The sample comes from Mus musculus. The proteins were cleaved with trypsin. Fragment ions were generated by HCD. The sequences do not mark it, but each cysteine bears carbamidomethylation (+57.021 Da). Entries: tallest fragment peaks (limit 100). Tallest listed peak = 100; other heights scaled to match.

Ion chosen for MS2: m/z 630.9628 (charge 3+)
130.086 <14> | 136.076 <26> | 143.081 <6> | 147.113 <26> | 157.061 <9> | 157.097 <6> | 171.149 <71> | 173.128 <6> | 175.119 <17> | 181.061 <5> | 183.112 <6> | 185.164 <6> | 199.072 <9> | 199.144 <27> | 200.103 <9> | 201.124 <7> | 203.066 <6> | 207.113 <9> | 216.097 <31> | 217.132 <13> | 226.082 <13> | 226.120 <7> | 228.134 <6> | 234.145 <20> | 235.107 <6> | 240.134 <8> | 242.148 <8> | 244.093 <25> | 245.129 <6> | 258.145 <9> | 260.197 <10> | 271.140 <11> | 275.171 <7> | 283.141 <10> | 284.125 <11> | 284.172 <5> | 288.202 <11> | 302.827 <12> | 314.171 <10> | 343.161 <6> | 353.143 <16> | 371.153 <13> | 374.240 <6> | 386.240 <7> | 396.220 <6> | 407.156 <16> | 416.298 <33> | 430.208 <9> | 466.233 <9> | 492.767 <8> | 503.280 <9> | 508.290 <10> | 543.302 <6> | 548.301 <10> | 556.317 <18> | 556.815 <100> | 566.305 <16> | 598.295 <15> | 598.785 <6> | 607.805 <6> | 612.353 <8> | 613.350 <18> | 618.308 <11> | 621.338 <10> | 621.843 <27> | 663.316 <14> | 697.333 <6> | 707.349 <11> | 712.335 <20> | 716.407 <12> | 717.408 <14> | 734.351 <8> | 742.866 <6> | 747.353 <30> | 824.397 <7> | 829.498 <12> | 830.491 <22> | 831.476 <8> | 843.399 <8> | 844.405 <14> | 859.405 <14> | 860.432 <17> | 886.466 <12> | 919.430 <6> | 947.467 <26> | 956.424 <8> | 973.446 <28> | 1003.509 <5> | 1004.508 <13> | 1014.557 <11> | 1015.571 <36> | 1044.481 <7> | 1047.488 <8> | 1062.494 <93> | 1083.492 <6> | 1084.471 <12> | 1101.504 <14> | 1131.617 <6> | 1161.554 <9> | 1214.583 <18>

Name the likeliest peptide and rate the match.
NEYAAQLQNFNGEQHK (prob. 0.99)

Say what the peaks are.
  130.086 y1-17
  136.076 Y immonium
  147.113 y1
  216.097 a2
  226.082 b2-18
  244.093 b2
  271.140 y4^2+
  284.172 y2
  407.156 b3
  430.208 y7^2+
  598.295 y5
  607.805 y10^2+
  663.316 y11-17^2+
  707.349 y12^2+
  712.335 y6
  734.351 y13-17^2+
  742.866 y13^2+
  824.397 y14^2+
  859.405 y7
  956.424 y8-17
  973.446 y8
  1083.492 y9-18
  1084.471 y9-17
  1101.504 y9
  1214.583 y10